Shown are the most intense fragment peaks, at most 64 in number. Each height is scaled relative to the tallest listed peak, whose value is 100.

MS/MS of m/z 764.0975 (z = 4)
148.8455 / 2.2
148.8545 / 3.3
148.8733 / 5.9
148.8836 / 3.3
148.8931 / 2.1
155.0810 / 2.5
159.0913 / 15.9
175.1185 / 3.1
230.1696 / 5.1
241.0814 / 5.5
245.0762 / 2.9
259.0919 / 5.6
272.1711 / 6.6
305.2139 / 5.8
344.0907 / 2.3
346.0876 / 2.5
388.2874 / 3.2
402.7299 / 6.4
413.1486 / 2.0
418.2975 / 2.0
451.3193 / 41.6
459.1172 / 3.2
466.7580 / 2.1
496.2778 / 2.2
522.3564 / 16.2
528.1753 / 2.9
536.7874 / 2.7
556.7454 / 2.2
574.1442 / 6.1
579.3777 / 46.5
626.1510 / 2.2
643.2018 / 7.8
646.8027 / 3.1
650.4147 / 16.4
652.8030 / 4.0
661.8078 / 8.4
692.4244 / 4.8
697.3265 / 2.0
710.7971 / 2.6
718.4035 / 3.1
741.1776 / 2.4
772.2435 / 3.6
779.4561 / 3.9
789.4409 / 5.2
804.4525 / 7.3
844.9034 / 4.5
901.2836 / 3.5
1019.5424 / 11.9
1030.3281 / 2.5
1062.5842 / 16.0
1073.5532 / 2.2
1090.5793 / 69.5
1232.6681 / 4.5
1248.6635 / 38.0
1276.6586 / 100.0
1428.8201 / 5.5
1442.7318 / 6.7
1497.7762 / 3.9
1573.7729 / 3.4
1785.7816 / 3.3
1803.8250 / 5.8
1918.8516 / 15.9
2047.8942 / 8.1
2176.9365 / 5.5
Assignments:
y1 +K(tmtpro)	451.3193
y2 +A	522.3564
y3 +G	579.3777
y4 +A	650.4147
y5 +E	779.4561
b4	804.4525
b4²⁺	402.7299
b5²⁺ +Q	466.7580
b6 +S	1019.5424
b7 +A	1090.5793
b8 +W	1276.6586
b7-NH3	1073.5532
b7-H2O²⁺	536.7874
b10-H3PO4	1442.7318
b11-H3PO4	1573.7729
b12-H3PO4²⁺	844.9034
b13-H3PO4	1803.8250
b14-H3PO4	1918.8516
b15-H3PO4	2047.8942
b16-H3PO4	2176.9365
a7	1062.5842
a8	1248.6635
internal EE-H2O	241.0814
internal ED	245.0762
internal EE	259.0919
internal DDD	346.0876
internal PS(ph)MDD	626.1510
internal PS(ph)MDDD	741.1776
W immonium	159.0913
intact tag	305.2139
Top candidate: (tmtpro)-RVEDQSAWPS(ph)MDDDEEEAGAK(tmtpro)
Confidence in the match: near certain, 99%
PTMs: a TMTpro tag on the N-terminus, phosphorylation on S10 and a TMTpro tag on K21 | Formula: C112[13C]14H196N29[15N]4O50PS | Theoretical neutral mass: 3052.3618 Da | Precursor error: -0.3 ppm | Matched intensity: 79% | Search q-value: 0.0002 | From protein: Transmembrane protein 115 (Tmem115, Q9WUH1) | Species: Mus musculus | Neutral mass: 3052.361 Da

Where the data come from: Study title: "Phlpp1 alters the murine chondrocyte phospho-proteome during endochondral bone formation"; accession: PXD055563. The biological source of the sample is Mus musculus. Experimental condition: material: chondrocytes; extract: phosphopeptide enriched (Fe-NTA); fraction: 08. Enzyme: trypsin. MS used: Orbitrap Fusion Lumos.